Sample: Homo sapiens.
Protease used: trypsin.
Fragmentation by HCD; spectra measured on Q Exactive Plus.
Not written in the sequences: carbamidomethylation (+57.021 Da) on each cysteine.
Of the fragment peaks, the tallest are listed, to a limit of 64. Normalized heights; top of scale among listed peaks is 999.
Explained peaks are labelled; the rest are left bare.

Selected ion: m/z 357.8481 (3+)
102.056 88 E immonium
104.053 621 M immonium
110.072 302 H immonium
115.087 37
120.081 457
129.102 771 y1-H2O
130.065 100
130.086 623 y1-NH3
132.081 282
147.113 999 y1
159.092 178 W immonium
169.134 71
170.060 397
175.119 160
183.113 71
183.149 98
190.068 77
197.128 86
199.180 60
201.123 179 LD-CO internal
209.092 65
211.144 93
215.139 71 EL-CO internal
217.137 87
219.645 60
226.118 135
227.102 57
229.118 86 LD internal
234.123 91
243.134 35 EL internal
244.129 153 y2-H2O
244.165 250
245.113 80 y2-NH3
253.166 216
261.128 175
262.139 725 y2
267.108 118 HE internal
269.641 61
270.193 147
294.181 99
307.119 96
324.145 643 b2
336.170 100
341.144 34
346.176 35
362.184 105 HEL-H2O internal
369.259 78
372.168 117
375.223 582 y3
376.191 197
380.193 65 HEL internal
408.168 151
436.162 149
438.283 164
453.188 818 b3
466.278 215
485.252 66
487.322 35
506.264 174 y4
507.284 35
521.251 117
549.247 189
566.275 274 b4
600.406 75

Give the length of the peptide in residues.
It contains 8 residues.

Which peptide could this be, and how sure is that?
WHELMLDK
Chance of being right: 99%

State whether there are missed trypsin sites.
None were missed.